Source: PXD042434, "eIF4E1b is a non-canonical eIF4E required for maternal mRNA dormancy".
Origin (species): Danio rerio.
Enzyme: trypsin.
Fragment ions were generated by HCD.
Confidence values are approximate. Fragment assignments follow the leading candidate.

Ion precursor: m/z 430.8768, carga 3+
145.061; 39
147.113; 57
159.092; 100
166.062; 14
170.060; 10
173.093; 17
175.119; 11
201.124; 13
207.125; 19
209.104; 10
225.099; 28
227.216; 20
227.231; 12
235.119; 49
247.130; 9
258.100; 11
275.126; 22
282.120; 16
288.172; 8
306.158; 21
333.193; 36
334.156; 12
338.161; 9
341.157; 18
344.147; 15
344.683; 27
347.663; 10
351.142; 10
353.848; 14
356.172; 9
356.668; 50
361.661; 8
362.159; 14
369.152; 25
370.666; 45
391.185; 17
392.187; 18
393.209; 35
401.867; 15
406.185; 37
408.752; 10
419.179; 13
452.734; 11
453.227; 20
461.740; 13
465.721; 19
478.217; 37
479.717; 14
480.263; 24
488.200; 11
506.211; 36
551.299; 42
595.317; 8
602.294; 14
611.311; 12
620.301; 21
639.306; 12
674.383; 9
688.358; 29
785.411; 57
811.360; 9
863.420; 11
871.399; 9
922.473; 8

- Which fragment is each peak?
  immonium W (159.092), y1 (147.113), y6 (785.411), HP internal (235.119), b7^2 (370.666), y4 (551.299), b2 (145.061), a5 (478.217), b8^2 (406.185), y2 (333.193), b5 (506.211), y6^2 (393.209), y5 (688.358), SH internal (225.099), y5^2 (344.683), b4 (369.152), y3 (480.263), HH internal (275.126), PHA internal (306.158), y7-NH3^2 (453.227), HP-CO internal (207.125), a4 (341.157), GSH internal (282.120), SHH-H2O internal (344.147), y10^3 (401.867), SHH internal (362.159), y10^2 (602.294), y8^3 (353.848), b9^2 (479.717), y7^2 (461.740), GSHH internal (419.179), FW internal (334.156), PHAFW internal (639.306), b5-H2O (488.200), b4-H2O (351.142), HA internal (209.104), HAF internal (356.172), HH-CO internal (247.130), b8 (811.360), y7 (922.473), b7-H2O^2 (361.661)

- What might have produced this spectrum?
  1. SGSHHPHAFWK: 99%